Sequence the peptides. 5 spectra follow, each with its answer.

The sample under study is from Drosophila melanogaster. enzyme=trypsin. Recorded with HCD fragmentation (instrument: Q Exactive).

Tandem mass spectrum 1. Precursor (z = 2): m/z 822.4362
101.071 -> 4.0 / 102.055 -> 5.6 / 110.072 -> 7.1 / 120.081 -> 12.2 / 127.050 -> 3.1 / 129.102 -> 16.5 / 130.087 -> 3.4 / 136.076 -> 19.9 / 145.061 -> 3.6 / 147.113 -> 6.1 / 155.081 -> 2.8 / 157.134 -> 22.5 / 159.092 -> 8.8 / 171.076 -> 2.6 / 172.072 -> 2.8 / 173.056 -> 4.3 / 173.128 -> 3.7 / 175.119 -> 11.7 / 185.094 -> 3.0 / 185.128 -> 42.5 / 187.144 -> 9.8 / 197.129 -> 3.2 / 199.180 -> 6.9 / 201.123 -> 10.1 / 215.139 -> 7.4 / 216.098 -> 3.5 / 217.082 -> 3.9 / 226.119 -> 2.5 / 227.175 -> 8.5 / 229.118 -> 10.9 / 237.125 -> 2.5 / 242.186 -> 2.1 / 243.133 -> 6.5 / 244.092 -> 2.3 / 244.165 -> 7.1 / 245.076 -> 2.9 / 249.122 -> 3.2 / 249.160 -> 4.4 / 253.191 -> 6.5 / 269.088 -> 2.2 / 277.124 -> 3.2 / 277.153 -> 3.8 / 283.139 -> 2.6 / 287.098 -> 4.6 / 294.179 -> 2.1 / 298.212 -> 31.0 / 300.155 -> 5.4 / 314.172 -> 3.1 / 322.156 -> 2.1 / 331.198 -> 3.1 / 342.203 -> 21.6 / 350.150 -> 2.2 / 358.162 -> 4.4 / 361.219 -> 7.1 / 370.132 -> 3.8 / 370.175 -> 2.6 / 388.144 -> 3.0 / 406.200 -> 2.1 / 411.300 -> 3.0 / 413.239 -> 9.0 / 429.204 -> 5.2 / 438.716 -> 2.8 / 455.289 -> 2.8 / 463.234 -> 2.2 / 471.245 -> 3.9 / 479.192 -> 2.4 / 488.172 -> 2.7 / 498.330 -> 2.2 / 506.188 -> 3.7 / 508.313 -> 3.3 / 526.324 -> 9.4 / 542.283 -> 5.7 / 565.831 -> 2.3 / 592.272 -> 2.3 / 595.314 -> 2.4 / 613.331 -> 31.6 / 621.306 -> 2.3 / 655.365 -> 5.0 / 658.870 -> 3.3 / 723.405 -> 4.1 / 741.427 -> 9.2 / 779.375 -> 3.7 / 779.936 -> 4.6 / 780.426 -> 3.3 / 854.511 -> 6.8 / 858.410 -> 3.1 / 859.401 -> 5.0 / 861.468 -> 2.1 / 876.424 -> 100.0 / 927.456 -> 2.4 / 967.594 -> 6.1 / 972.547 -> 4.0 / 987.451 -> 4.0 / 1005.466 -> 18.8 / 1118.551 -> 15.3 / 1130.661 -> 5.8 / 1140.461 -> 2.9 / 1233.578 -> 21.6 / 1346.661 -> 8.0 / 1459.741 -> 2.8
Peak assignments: 175.119 y1+ +R; 361.219 y3+ +SV; 621.306 y5+ +ME; 779.375 y7+ +GT; 876.424 y8+ +P; 438.716 y8++; 1005.466 y9+ +E; 1118.551 y10+ +L; 1233.578 y11+ +D; 1346.661 y12+ +L; 1459.741 y13+ +L; 185.128 b2+ +AI; 298.212 b3+ +L; 411.300 b4+ +L; 526.324 b5+ +D; 858.410 y8-H2O+; 859.401 y8-NH3+; 987.451 y9-H2O+; 508.313 b5-H2O+; 157.134 a2+; 498.330 a5+; 155.081 int(PG); 199.180 int(IL-CO); 201.123 int(LD-CO); 215.139 int(LE-CO); 217.082 int(ES); 227.175 int(IL); 229.118 int(LD); 243.133 int(LE); 342.203 int(LLD); 358.162 int(DLE); 455.289 int(ILLD); 471.245 int(LDLE); 102.055 imm. E
Candidate sequences:
1) AILLDLEPGTMESVR | confident, 99%
Calculated mass: 1642.8600 Da; Intensity explained: 56%; Backbone bonds with an ion: 10 of 14; From protein: Tubulin beta-3 chain (betaTub60D, P08841); Residues: 69-83; Precursor neutral mass: 1642.858 Da

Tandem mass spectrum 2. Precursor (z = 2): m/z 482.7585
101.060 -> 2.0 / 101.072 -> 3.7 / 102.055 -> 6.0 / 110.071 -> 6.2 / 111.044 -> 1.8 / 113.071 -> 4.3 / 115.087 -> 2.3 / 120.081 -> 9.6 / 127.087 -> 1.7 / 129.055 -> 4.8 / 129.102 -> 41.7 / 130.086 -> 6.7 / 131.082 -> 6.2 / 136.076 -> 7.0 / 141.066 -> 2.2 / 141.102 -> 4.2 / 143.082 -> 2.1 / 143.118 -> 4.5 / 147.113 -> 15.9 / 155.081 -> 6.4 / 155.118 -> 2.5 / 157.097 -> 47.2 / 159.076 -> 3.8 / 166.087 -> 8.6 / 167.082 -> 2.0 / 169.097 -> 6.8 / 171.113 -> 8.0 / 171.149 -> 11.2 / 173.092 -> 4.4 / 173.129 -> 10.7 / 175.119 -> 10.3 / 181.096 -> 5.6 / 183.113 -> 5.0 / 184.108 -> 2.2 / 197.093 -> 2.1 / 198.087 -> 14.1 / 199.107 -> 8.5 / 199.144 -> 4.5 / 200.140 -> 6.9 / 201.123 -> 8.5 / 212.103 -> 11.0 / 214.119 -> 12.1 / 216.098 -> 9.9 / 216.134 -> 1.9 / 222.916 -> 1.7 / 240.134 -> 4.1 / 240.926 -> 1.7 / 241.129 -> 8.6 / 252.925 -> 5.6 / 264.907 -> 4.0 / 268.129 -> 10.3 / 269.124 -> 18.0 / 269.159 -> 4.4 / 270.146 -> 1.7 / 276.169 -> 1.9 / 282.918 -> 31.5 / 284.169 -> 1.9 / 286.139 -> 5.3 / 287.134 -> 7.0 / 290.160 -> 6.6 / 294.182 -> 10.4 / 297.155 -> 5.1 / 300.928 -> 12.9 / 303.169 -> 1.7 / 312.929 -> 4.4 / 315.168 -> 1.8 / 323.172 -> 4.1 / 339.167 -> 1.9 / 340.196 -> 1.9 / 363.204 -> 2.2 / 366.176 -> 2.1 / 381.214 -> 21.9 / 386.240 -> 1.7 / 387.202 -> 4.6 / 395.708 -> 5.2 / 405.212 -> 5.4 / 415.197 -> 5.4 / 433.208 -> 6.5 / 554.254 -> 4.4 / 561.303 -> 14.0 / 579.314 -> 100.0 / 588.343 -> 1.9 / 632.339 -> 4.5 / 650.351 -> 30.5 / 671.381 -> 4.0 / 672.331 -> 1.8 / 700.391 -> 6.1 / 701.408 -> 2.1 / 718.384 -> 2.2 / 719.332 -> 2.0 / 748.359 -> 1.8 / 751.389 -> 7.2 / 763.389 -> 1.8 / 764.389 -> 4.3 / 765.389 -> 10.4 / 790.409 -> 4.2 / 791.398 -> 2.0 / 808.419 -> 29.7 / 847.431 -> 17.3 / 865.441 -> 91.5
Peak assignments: 147.113 y1+ +K; 294.182 y2+ +F; 381.214 y3+ +S; 579.314 y5+ +PT; 290.160 y5++; 650.351 y6+ +A; 808.419 y8+ +GT; 865.441 y9+ +G; 157.097 b2+ +VG; 214.119 b3+ +G; 315.168 b4+ +T; 130.086 y1-NH3+; 276.169 y2-H2O+; 363.204 y3-H2O+; 561.303 y5-H2O+; 632.339 y6-H2O+; 790.409 y8-H2O+; 791.398 y8-NH3+; 395.708 y8-H2O++; 847.431 y9-H2O+; 297.155 b4-H2O+; 129.102 a2+; 131.082 int(GT-CO); 141.066 int(GT-H2O); 141.102 int(AP-CO); 155.081 int(TA-H2O); 159.076 int(GT); 169.097 int(AP); 171.113 int(PT-CO); 173.092 int(TA); 181.096 int(PT-H2O); 198.087 int(GGT-H2O); 199.107 int(PT); 216.098 int(GGT); 268.129 int(PTS-H2O); 270.146 int(TAP); 286.139 int(PTS); 287.134 int(GGTA); 433.208 int(PTSF); 120.081 imm. F
Candidate sequences:
1) VGGTAPTSFK | confident, 99%
Calculated mass: 963.5025 Da; Intensity explained: 66%; Backbone bonds with an ion: 8 of 9; From protein: LD24793p (Ref1, Q9V3E7); Residues: 204-213; Precursor neutral mass: 963.502 Da

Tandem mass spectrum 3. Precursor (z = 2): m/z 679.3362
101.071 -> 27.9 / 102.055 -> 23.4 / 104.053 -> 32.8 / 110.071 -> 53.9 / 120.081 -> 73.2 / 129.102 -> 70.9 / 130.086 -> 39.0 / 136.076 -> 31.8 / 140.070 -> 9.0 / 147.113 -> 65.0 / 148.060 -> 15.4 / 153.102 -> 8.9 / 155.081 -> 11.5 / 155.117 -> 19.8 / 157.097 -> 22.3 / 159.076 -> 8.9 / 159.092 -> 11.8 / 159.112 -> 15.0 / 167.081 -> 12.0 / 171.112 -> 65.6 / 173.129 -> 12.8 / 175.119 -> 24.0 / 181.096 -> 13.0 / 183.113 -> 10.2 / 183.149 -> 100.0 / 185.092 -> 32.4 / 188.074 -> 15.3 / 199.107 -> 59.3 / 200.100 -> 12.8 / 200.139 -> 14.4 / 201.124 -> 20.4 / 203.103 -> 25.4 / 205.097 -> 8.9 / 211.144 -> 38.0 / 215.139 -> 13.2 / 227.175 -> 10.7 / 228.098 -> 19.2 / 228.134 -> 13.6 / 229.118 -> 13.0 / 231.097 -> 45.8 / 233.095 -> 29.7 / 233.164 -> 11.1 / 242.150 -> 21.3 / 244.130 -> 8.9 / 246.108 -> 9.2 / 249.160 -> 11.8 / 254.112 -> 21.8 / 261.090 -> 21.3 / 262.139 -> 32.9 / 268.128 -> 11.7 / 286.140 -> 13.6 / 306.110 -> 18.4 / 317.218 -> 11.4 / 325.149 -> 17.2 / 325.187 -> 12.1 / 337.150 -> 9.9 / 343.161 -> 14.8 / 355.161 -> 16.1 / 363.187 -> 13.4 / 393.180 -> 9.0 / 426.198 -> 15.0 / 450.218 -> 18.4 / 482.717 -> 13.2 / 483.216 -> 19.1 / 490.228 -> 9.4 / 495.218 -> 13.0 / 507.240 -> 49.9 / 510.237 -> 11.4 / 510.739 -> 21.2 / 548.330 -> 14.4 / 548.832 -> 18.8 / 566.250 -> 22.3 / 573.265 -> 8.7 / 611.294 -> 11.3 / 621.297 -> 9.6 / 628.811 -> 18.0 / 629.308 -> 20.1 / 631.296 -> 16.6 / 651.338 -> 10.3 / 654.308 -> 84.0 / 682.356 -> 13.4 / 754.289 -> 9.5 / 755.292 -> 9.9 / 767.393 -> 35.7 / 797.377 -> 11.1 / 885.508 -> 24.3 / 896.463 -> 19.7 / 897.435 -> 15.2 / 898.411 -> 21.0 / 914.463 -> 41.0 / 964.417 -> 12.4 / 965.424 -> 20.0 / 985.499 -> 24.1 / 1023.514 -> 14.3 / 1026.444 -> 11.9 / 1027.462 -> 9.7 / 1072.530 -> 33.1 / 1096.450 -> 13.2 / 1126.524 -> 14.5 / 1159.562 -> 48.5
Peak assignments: 147.113 y1+ +K; 262.139 y2+ +D; 363.187 y3+ +T; 450.218 y4+ +S; 507.240 y5+ +G; 654.308 y6+ +F; 767.393 y7+ +I; 914.463 y8+ +F; 985.499 y9+ +A; 1072.530 y10+ +S; 1159.562 y11+ +S; 628.811 y12++ +P; 199.107 b2+ +TP; 286.140 b3+ +S; 129.102 y1-H2O+; 130.086 y1-NH3+; 244.130 y2-H2O+; 897.435 y8-NH3+; 181.096 b2-H2O+; 268.128 b3-H2O+; 355.161 b4-H2O+; 426.198 b5-H2O+; 573.265 b6-H2O+; 171.112 a2+; 228.098 int(SSA-H2O); 246.108 int(SSA); 343.161 int(PSSA); 490.228 int(PSSAF); 120.081 imm. F; 629.308 y12++ isotope
Candidate sequences:
1) TPSSAFIFGSTDK | confident, 99%
Calculated mass: 1356.6561 Da; Intensity explained: 42%; Backbone bonds with an ion: 12 of 12; From protein: E3 SUMO-protein ligase RanBP2 (Nup358, A0A0B4K7J2); Residues: 2253-2265; Precursor neutral mass: 1356.658 Da

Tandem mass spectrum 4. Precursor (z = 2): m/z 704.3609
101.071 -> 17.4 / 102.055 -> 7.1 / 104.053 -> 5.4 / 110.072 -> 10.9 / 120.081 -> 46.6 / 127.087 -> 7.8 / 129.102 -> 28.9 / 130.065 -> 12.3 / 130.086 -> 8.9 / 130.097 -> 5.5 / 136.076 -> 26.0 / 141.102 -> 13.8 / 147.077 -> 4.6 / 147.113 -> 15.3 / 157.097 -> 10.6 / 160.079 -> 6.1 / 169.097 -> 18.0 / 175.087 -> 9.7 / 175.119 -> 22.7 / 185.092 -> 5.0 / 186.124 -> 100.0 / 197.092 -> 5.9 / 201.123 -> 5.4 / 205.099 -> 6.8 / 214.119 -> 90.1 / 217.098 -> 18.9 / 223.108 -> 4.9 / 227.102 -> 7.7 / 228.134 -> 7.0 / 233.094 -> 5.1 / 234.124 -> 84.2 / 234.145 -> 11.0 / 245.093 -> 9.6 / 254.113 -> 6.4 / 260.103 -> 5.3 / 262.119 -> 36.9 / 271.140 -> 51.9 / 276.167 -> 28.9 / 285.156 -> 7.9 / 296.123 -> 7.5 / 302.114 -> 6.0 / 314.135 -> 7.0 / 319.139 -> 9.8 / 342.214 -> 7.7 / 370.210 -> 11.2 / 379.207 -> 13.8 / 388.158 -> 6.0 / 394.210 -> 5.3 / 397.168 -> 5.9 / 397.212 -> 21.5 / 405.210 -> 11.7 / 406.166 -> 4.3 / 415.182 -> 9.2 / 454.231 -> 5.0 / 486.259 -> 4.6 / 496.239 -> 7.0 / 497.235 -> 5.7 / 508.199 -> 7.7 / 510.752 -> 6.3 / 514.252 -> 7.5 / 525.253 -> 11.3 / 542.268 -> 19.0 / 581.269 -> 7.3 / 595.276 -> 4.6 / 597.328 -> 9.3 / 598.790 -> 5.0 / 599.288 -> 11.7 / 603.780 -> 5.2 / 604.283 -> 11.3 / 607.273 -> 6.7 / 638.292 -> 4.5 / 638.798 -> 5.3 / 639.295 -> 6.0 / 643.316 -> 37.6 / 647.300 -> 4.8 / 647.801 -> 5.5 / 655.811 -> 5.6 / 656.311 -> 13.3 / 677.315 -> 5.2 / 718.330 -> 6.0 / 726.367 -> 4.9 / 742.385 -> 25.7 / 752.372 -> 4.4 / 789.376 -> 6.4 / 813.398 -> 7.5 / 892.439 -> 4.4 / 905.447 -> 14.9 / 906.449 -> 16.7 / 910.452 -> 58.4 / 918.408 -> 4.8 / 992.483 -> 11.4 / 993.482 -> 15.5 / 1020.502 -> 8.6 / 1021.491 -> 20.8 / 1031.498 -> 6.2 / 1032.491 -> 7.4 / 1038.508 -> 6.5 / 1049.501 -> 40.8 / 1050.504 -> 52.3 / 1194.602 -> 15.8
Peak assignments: 147.113 y1+ +K; 234.145 y2+ +S; 397.212 y3+ +Y; 597.328 y5+ +TV; 726.367 y6+ +E; 813.398 y7+ +S; 910.452 y8+ +P; 1038.508 y9+ +Q; 1194.602 y11+ +GV; 214.119 b2+ +NV; 271.140 b3+ +G; 370.210 b4+ +V; 129.102 y1-H2O+; 130.086 y1-NH3+; 892.439 y8-H2O+; 1020.502 y9-H2O+; 1021.491 y9-NH3+; 510.752 y9-H2O++; 197.092 b2-NH3+; 254.113 b3-NH3+; 186.124 a2+; 342.214 a4+; 285.156 int(GVQ); 296.123 int(PSE-H2O); 314.135 int(PSE); 415.182 int(PSET); 514.252 int(PSETV); 677.315 int(PSETVY); 101.071 imm. Q; 102.055 imm. E; 136.076 imm. Y
Candidate sequences:
1) NVGVQPSETVYSK | confident, 99%
Calculated mass: 1406.7042 Da; Intensity explained: 41%; Backbone bonds with an ion: 10 of 12; Precursor neutral mass: 1406.707 Da

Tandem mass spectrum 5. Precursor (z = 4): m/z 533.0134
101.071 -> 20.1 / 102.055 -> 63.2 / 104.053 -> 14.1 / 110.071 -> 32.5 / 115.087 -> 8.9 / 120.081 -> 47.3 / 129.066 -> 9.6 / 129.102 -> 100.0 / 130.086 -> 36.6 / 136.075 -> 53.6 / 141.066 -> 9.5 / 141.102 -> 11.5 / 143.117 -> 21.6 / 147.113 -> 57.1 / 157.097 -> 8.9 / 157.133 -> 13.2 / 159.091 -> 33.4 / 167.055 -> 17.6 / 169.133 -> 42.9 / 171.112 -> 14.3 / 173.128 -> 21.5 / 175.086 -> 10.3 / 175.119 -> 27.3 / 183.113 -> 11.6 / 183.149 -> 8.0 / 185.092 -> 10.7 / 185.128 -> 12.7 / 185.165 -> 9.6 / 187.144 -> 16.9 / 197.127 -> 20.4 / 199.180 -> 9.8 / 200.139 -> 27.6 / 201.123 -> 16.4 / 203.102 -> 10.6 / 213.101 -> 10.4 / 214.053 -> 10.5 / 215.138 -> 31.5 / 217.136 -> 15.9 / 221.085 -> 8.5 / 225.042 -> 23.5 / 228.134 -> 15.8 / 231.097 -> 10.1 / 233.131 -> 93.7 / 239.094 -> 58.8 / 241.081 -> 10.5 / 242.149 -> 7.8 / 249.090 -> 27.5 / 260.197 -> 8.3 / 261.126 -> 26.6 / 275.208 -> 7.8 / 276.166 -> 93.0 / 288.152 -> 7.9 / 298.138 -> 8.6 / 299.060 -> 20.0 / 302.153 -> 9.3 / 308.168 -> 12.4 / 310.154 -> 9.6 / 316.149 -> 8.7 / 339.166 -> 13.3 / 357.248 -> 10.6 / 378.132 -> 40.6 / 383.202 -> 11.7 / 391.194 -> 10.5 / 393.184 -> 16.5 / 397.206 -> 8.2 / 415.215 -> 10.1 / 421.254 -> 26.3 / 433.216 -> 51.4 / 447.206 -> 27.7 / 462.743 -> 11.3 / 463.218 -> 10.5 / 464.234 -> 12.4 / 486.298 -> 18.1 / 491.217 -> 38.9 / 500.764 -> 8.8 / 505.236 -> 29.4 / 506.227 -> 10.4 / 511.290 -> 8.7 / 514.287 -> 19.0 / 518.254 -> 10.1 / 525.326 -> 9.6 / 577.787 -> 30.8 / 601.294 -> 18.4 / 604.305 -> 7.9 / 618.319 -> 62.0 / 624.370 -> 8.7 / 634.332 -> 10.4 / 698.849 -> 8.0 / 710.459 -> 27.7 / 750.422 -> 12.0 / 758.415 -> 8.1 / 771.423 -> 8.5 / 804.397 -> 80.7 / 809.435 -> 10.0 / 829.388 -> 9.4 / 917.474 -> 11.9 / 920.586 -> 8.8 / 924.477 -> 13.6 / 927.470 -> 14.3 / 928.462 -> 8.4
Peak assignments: 147.113 y1+ +K; 275.208 y2+ +K; 924.477 y7+; 462.743 y7++; 577.787 y9++ +TE; 634.332 y10++ +L; 698.849 y11++ +E; 249.090 b2+ +TM[+15.9949]; 378.132 b3+ +E; 491.217 b4+ +L; 604.305 b5+ +I; 129.102 y1-H2O+; 130.086 y1-NH3+; 518.254 y8-H2O++; 185.092 b2-CH4SO+; 102.055 imm. E; 104.053 imm. M; 136.075 imm. Y
Candidate sequences:
1) TM[+15.9949]ELIEELTEDKENYKK | confident, 99%
Calculated mass: 2128.0246 Da; Intensity explained: 25%; Backbone bonds with an ion: 10 of 16; From protein: Heat shock protein 83 (Hsp83, P02828); Residues: 405-421; Precursor neutral mass: 2128.024 Da